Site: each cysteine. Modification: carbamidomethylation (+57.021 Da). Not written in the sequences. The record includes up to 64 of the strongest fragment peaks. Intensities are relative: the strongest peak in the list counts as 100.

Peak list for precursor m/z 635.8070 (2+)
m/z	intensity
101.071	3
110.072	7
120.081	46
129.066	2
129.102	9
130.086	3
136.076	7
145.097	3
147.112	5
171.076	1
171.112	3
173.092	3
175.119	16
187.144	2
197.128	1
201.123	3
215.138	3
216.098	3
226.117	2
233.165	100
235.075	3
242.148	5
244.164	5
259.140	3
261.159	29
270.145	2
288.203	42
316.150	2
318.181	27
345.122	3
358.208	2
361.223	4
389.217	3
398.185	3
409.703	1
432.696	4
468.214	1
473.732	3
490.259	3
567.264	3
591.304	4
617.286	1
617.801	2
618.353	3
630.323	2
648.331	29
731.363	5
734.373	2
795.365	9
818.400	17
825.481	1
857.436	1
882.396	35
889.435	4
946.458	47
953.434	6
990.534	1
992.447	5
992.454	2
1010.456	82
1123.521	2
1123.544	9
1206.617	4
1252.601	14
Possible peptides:
1. FIGASM(ox)GTSDLR (confidence 0.99)
Modified residues: oxidation on M6 | Monoisotopic mass: 1269.6023 Da | Mass error: -2.3 ppm | Bond coverage: 10 of 11 | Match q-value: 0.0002 | Stretches of unproven order: S9-D10
Ions assigned: 101.07 [internal-GA-CO] | 120.08 [imm F] | 129.07 [internal-GA] | 171.11 [internal-IG] | 175.12 [y1] | 216.10 [internal-GAS] | 233.17 [a2] | 235.08 [internal-SM(ox)] | 242.15 [internal-IGA] | 261.16 [b2] | 288.20 [y2] | 316.15 [internal-SDL] | 318.18 [b3] | 361.22 [a4] | 389.22 [b4] | 398.19 [y7 2+] | 432.70 [y8-H2O 2+] | 468.21 [y9-H2O 2+] | 490.26 [y4] | 591.30 [y5] | 630.32 [y6-H2O] | 648.33 [y6] | 731.36 [y7-CH4SO] | 795.37 [y7] | 818.40 [y8-CH4SO] | 882.40 [y8] | 889.44 [y9-CH4SO] | 946.46 [y10-CH4SO] | 953.43 [y9] | 992.45 [y10-H2O] | 1010.46 [y10] | 1123.54 [y11]

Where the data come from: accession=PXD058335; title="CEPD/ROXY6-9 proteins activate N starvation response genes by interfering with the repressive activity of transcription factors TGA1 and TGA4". The sample originates from Arabidopsis thaliana. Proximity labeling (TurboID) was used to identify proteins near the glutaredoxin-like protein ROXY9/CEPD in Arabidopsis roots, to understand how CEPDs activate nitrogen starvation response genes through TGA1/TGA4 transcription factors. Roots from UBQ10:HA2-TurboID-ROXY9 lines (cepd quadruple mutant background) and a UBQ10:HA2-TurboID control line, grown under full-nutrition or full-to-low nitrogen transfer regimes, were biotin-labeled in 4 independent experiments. Sample conditions: strain: Col-0; material: root; treatment: biotin 150 µM, 1 h; extract: streptavidin pull-down of biotinylated proteins. Proteolytic enzyme: trypsin. Data were collected on Q Exactive HF. Fragments with a clear isotope pattern were recalculated as singly charged ions.